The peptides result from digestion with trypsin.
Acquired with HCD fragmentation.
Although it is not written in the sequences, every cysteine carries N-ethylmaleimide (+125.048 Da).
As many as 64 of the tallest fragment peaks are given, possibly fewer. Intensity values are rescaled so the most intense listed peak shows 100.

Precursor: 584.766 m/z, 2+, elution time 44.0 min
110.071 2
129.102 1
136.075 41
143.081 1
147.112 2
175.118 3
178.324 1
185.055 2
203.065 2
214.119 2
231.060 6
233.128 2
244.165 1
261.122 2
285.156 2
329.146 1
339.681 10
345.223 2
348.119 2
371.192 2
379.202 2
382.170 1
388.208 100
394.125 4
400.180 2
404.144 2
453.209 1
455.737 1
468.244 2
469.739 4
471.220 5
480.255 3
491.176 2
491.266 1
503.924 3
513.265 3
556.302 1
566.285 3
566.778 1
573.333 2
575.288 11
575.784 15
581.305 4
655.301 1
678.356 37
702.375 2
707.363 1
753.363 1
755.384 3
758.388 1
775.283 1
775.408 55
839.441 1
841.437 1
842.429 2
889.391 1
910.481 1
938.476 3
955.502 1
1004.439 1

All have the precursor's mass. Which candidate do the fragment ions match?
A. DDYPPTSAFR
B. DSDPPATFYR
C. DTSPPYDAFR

Choice A (DDYPPTSAFR). Matched fragment ions of the b and y series: 12 for A, 2 for B and 1 for C.

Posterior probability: 99%
Peak annotations: y7++ 388.208; y7+ 775.408; imm Y 136.075; y6+ 678.356; y6++ 339.681; b2+ 231.060; b3+ 394.125; y8++ 469.739; y5+ 581.305; y4+ 480.255; y8+ 938.476; y1+ 175.118; int(YP) 261.122; int(YP-CO) 233.128; b4+ 491.176; y7-H2O++ 379.202; a2+ 203.065; y7-NH3+ 758.388